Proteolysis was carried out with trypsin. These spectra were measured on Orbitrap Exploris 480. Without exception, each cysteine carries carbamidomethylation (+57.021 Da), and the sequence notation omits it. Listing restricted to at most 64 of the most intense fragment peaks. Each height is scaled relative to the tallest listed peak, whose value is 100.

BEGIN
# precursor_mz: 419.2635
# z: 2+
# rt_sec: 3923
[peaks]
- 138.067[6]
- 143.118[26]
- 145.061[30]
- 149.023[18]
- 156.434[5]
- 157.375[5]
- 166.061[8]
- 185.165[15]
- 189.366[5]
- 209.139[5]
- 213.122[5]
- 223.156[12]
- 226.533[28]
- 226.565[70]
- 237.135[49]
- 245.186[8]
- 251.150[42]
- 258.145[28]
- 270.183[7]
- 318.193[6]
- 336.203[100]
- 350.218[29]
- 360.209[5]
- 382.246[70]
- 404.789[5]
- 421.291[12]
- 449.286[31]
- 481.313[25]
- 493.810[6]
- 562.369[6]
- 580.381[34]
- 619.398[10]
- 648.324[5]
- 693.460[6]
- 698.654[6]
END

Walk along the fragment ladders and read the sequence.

Neutral mass 836.512 Da (precursor m/z 419.2635, 2+).

With water plus a proton (19.018) as the starting point, the y ladder from the C-terminus reads:
y2 245.186: +226.168 = a mass that would fit L/I + L/I
y3 382.246: +137.060 = H
y4 481.313: +99.067 = V
y5 580.381: +99.068 = V
y6 693.460: +113.079 = L/I
Remainder from the last y ion to MH+: 144.06 = perhaps G + S (order unknown)

Reading from the N-terminal end, the b series starts at a proton (1.007):
b2 145.061: +144.054 = perhaps G + S (order unknown)
b3 258.145: +113.084 = L/I

So far the sequence reads {144.054}LVVH{226.168}, with masses in place of the unread parts. I and L are not distinguished.

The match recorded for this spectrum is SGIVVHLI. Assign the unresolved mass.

Gap 144.054 -> SG (144.053)
Gap 226.168 -> LI (226.168)
Calculated mass 836.512 Da; observed 836.512 Da.

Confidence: secure, 99%
Fragment assignments:
b2	145.061
y2	245.186
b3	258.145
GIV internal	270.183
VVH internal	336.203
VHL internal	350.218
y3	382.246
IVVH internal	449.286
y4	481.313
y5	580.381
y6	693.460